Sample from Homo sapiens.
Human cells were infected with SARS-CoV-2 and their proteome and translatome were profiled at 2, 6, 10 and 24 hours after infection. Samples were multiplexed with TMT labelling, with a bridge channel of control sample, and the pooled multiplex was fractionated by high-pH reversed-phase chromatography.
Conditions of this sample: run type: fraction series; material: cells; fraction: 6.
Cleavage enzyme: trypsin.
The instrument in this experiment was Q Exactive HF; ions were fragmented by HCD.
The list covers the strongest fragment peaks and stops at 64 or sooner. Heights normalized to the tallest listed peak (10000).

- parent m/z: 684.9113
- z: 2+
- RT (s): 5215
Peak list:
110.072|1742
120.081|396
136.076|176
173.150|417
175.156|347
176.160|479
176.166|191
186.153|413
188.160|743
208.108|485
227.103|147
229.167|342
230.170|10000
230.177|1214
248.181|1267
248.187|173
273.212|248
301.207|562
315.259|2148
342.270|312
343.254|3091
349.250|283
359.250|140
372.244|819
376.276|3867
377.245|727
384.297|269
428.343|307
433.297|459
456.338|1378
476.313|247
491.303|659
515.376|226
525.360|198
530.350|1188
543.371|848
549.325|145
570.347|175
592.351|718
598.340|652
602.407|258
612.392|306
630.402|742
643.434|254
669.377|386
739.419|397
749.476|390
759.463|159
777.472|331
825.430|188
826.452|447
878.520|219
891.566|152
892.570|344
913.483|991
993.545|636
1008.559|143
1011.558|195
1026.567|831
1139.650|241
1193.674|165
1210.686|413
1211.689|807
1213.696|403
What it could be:
1. [TMT6plex]-ILSSFTDK[TMT6plex] [99%]
Mods: a TMT 6/10/11-plex tag on the N-terminus and a TMT 6/10/11-plex tag on K8 | Formula: C57[13C]8H107N11[15N]2O18 | Calculated monoisotopic mass: 1367.8066 Da | Precursor error: +1.0 ppm | From protein: ATP-dependent translocase ABCB1 (ABCB1, P08183) | Position in protein: 235-242 | Organism: Homo sapiens | Observed mass: 1367.808 Da
Interpreted peaks:
m/z 230.170: whole tag
m/z 376.276: y_1+
m/z 343.254: b_1+
m/z 315.259: a_1+
m/z 456.338: b_2+
m/z 913.483: y_6+
m/z 543.371: b_3+
m/z 1026.567: y_7+
m/z 630.402: b_4+
m/z 592.351: y_3+
m/z 491.303: y_2+
m/z 993.545: b_7+
m/z 826.452: y_5+
m/z 739.419: y_4+
m/z 120.081: F immonium
m/z 749.476: a_5+
m/z 777.472: b_5+
m/z 428.343: a_2+
m/z 612.392: b_4-H2O+
m/z 602.407: a_4+
m/z 515.376: a_3+
m/z 878.520: b_6+
m/z 525.360: b_3-H2O+
m/z 759.463: b_5-H2O+
m/z 1008.559: y_7-H2O+
m/z 359.250: y_1-NH3+